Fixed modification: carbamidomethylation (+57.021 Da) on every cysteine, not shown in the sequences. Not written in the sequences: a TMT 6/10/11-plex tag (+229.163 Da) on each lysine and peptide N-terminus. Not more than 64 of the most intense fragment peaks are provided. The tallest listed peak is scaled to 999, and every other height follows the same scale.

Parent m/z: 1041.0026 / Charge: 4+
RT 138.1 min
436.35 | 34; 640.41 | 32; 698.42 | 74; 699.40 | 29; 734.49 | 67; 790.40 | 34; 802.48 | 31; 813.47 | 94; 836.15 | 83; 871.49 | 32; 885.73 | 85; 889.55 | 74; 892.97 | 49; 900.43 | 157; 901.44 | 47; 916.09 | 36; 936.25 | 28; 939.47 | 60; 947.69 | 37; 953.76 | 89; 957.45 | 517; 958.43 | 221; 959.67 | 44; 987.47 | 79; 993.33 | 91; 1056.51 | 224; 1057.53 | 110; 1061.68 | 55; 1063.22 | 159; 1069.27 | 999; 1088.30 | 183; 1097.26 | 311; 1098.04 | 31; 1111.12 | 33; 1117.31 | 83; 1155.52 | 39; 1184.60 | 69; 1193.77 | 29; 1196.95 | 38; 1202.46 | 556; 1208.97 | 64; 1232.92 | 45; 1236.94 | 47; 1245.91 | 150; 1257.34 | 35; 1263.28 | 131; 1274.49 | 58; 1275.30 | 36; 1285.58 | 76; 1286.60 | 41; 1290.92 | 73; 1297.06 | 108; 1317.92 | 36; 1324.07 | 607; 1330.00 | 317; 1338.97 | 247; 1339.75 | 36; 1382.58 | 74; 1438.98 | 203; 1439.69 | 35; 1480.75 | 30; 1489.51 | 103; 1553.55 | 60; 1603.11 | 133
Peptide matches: {"SEVASSVFSSSSTQGVTNHAPLSGESLTQVGSDCYTVR": "99%"}
Molecular formula: C171[13C]4H279N48[15N]O66S; Theoretical neutral mass: 4159.9807 Da; Precursor error: +0.1 ppm; Explained intensity: 51%; Protein: Oxysterol-binding protein-related protein 11 (OSBPL11, Q9BXB4); Residues: 466-503; Organism: Homo sapiens; Stretches of unproven order: S1-S6, F8-V16, T17-H19, P21-L22, G24-L27, C34-R38
Marked peaks: b22²⁺ (1202.46); y8 (957.45); b20²⁺ (1097.26); y25²⁺ or b25²⁺ (1338.97); y9 (1056.51); y8 M+1 (958.43); b27²⁺ (1438.98); b20-H2O²⁺ (1088.30); y7 (900.43); b23²⁺ (1245.91); b30²⁺ (1603.11); y9 M+1 (1057.53); b28²⁺ (1489.51); y6 (813.47); b16²⁺ (885.73); y11 (1285.58); y5 (698.42); b7 (889.55); y10 (1184.60); y8-H2O (939.47); b29²⁺ (1553.55); b19²⁺ (1061.68); y7 M+1 (901.44); y11 M+1 (1286.60); b6 (790.40); b7-H2O (871.49); y5 M+1 (699.40)

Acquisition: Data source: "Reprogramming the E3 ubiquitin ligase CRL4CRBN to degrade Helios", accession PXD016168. This one is from Homo sapiens. Experimental condition: run type: fraction series; strain: Jurkat; material: cells; health: T-cell acute lymphoblastic leukemia cell line; time: 4 hours; tmt channels: vehicle (DMSO) x3, ALV1 1 µM, ALV2 1 µM; fraction: 22. For digestion, trypsin was used. For these measurements the instrument was Orbitrap Fusion Lumos and fragmentation was done by CID. Expect fragment mass errors of up to 0.5 m/z.